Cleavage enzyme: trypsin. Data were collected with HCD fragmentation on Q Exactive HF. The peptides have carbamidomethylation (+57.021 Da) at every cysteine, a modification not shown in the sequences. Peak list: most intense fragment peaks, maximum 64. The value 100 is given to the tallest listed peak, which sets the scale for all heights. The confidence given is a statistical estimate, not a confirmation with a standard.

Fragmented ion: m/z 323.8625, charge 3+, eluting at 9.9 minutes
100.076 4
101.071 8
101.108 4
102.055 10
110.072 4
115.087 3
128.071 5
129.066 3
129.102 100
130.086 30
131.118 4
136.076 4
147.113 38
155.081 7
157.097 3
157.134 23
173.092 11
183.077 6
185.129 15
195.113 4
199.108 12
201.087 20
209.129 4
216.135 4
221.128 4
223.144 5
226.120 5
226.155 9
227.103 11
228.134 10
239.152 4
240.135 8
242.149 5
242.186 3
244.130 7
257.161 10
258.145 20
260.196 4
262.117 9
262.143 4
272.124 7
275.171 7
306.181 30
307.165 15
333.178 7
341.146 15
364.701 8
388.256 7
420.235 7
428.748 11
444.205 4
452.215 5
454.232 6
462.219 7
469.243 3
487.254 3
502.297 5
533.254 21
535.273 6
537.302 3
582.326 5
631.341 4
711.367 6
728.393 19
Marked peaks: {"147.113": "y1 +K", "275.171": "y2 +Q", "388.256": "y3 +L", "502.297": "y4 +N", "631.341": "y5 +E", "728.393": "y6 +P", "364.701": "y6²⁺", "428.748": "y7²⁺ +K", "242.186": "b2 +IK", "582.326": "b5 +PEN", "129.102": "y1-H2O", "130.086": "y1-NH3", "257.161": "y2-H2O", "258.145": "y2-NH3", "307.165": "y5-H2O²⁺", "711.367": "y6-NH3", "420.235": "y7-NH3²⁺", "341.146": "internal PEN", "454.232": "internal PENL", "469.243": "internal KPEN", "101.071": "imm(Q)", "101.108": "imm(K)", "102.055": "imm(E)"}
Top candidate: IKPENLQK
Confidence: confident
PTMs: none
Formula: C43H76N12O13
Backbone bonds with an ion: 7 of 7
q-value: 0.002
Measured neutral mass: 968.566 Da
Specificity: one end was not made by the enzyme
Residues whose order the peaks leave open: none